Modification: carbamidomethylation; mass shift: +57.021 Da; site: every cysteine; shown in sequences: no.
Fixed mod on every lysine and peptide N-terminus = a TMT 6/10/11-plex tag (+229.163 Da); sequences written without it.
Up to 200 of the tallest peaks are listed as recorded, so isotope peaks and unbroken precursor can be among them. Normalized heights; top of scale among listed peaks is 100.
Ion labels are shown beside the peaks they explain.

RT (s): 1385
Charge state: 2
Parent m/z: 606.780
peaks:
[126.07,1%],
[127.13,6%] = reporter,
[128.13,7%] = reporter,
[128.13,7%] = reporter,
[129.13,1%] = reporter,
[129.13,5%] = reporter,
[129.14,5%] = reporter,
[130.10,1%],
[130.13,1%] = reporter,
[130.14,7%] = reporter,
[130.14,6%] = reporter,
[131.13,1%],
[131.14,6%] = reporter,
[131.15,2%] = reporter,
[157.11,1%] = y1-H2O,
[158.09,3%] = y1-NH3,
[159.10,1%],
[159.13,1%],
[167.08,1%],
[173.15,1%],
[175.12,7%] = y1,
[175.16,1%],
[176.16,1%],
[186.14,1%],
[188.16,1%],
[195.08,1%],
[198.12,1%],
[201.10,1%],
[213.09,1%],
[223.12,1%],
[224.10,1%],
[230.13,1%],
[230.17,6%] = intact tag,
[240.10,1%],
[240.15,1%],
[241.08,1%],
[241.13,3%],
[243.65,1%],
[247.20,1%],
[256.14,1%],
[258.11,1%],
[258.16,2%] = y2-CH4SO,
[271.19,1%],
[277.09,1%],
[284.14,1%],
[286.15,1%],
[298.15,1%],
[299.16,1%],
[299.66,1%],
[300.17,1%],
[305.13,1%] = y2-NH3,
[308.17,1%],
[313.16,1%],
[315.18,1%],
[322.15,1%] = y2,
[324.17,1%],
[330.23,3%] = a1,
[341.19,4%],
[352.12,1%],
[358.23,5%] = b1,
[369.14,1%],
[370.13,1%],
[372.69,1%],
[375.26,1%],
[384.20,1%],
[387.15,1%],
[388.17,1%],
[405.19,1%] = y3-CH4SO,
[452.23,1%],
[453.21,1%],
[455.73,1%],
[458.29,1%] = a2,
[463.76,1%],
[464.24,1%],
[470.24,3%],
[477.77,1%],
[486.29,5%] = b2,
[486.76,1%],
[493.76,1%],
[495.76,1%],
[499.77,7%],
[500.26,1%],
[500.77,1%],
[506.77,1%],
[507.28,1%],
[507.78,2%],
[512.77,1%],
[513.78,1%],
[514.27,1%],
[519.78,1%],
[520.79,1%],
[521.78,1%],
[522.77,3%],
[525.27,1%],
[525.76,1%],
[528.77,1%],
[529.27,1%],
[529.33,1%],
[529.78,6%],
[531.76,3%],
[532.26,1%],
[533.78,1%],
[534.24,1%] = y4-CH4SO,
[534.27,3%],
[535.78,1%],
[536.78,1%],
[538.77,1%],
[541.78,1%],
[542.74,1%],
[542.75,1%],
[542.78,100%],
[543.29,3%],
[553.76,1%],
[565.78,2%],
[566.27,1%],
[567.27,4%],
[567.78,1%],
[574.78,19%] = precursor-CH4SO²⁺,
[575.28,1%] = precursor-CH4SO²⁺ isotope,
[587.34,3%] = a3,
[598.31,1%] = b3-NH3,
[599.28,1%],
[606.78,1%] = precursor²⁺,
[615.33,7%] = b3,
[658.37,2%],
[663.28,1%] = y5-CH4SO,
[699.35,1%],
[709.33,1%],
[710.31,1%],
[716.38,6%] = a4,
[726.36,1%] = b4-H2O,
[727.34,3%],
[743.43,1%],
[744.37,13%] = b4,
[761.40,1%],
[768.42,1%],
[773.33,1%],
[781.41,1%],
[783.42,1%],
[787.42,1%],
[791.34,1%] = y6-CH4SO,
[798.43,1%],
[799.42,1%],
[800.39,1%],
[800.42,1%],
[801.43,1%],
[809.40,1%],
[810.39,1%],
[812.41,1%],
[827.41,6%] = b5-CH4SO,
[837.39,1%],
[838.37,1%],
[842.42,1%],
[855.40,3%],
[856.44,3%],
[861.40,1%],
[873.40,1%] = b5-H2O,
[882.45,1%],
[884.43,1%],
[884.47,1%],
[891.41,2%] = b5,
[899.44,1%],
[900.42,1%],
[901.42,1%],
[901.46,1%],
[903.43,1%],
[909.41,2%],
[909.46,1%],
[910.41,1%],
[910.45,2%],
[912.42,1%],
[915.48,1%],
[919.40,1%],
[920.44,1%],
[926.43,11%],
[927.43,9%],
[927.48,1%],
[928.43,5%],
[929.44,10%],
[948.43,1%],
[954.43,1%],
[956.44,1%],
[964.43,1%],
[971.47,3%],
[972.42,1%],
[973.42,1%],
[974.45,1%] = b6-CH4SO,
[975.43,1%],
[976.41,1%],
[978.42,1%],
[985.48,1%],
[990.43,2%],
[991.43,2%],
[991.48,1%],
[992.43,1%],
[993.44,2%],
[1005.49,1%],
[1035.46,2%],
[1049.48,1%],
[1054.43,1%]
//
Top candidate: QQEEM[+15.9949]M[+15.9949]R - 99%
Theoretical neutral mass: 1211.5477 Da
Residues whose order the peaks leave open: none

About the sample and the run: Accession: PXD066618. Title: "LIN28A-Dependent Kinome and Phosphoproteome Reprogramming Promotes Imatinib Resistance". This sample is of Homo sapiens origin. Experimental condition: material: cells; medium: IMDM with GlutaMAX and 10% fetal bovine serum; extract: pSer/pThr phosphopeptides (Ti4+-IMAC). The proteins had been digested by trypsin. Acquired on Q Exactive Plus with HCD.